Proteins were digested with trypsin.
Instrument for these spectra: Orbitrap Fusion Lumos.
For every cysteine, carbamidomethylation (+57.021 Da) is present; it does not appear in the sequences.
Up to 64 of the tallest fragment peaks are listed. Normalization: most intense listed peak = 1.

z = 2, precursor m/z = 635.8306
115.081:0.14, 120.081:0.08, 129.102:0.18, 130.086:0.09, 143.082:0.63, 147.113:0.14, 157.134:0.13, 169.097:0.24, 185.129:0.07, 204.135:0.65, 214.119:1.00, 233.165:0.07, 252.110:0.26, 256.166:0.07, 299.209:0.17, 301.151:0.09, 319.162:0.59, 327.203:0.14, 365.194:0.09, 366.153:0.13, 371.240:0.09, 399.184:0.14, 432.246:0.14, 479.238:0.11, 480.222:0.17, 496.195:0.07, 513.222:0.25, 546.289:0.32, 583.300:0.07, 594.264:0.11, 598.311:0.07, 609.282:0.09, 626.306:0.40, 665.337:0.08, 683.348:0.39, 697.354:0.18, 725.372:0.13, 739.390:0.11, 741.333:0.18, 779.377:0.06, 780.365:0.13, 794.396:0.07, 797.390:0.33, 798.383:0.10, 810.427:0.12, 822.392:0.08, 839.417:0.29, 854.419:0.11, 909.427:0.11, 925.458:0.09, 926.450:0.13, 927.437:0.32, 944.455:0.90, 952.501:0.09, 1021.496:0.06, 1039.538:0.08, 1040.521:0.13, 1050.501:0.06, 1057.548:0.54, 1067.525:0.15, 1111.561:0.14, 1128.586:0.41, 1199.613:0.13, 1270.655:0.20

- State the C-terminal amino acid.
  Lysine, i.e. K.

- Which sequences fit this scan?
  AAALFNHNIN(+0.98)GK [very high]

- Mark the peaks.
  120.081: F immonium
129.102: y1-H2O
130.086: y1-NH3
143.082: b2
147.113: y1
157.134: internal AL-CO
185.129: internal AL
204.135: y2
214.119: b3
252.110: internal NH
256.166: internal AAL
299.209: a4
301.151: y3-H2O
319.162: y3
327.203: b4
365.194: internal HNI
366.153: internal NHN
432.246: y4
479.238: internal NHNI
480.222: internal HNIN(+0.98)
513.222: internal FNHN
546.289: y5
683.348: y6
725.372: b7
780.365: y7-NH3
797.390: y7
822.392: b8-NH3
839.417: b8
927.437: y8-NH3
944.455: y8
952.501: b9
1039.538: a10
1040.521: y9-NH3
1050.501: b10-NH3
1057.548: y9
1067.525: b10
1111.561: y10-NH3
1128.586: y10
1199.613: y11
1270.655: precursor

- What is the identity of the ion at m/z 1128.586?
  The m/z 1128.586 peak is y10, meaning the last 10 residues (ALFNHNINGK), charge 1+.